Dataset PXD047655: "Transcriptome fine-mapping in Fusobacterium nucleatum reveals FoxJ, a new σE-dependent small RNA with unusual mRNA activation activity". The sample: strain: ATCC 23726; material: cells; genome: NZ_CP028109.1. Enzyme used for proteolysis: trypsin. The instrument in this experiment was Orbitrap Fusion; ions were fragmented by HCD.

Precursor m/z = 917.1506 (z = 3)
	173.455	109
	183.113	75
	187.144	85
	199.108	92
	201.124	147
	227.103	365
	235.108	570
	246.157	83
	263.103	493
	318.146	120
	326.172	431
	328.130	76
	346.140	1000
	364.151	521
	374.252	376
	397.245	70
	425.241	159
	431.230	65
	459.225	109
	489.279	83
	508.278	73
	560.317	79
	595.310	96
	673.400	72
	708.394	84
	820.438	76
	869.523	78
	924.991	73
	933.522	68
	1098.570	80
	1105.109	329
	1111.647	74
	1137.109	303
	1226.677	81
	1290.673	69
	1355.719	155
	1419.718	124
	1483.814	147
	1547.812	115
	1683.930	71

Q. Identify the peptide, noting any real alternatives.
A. {"DFTIPEVVTSIKEDIELM(ox)LADARK": "99%"}

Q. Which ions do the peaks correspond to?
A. 374.25 (y3), 489.28 (y4), 560.32 (y5), 673.40 (y6), 820.44 (y7), 933.52 (y8), 1290.67 (y11), 1419.72 (y12), 1547.81 (y13), 924.99 (y16++), 1137.11 (y20++), 263.10 (b2), 364.15 (b3), 869.52 (y8-CH4SO), 1111.65 (y10-CH4SO), 1226.68 (y11-CH4SO), 1355.72 (y12-CH4SO), 1483.81 (y13-CH4SO), 1683.93 (y15-CH4SO), 1105.11 (y20-CH4SO++), 346.14 (b3-H2O), 459.23 (b4-H2O), 235.11 (a2), 183.11 (int. VT-H2O), 199.11 (int. PE-CO), 201.12 (int. VT), 227.10 (int. PE), 326.17 (int. PEV), 425.24 (int. PEVV)

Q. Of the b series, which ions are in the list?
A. b2 and b3.

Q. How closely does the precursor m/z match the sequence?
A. The error is +1.6 ppm relative to the theoretical m/z of 917.1491.

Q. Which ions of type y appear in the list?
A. y3, y4, y5, y6, y7, y8, y11, y12, y13, y16 and y20.

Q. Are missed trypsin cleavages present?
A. Number missed: 2, directly after K12 and R23.